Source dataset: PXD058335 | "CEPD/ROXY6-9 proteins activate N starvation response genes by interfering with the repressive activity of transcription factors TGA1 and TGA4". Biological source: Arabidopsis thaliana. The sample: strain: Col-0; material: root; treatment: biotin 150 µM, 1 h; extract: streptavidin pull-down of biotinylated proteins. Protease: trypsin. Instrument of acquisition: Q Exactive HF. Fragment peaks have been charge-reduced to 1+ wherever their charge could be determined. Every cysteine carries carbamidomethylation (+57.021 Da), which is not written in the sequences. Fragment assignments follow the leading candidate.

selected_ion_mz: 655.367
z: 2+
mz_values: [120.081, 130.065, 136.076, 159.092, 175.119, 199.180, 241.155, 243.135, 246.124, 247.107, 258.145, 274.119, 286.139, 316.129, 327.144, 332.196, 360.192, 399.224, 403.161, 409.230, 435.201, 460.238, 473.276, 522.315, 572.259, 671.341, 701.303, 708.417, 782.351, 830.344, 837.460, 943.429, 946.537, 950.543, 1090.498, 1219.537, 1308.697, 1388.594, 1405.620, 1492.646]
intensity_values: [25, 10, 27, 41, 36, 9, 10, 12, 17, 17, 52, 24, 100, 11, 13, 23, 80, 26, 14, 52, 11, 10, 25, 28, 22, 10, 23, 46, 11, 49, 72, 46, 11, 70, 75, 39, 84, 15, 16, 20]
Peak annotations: 360.192 b3 | 837.460 y7 | 950.543 y8 | 409.230 y3 | 708.417 y6 | 175.119 y1 | 522.315 y4 | 120.081 immonium F | 473.276 b4 | 332.196 a3 | 247.107 b2 | 671.341 b6-H2O
Peptide: [+27.9949]-FAILESVLPHR (prob. 85%)
Modified residues: formylation on the N-terminus; Formula: C61H96N16O16; Explained intensity: 38%; Bond coverage: 7 of 10; Measured neutral mass: 1308.719 Da; Order not fixed by the main ion series: F1-A2, S6-V7, P9-H10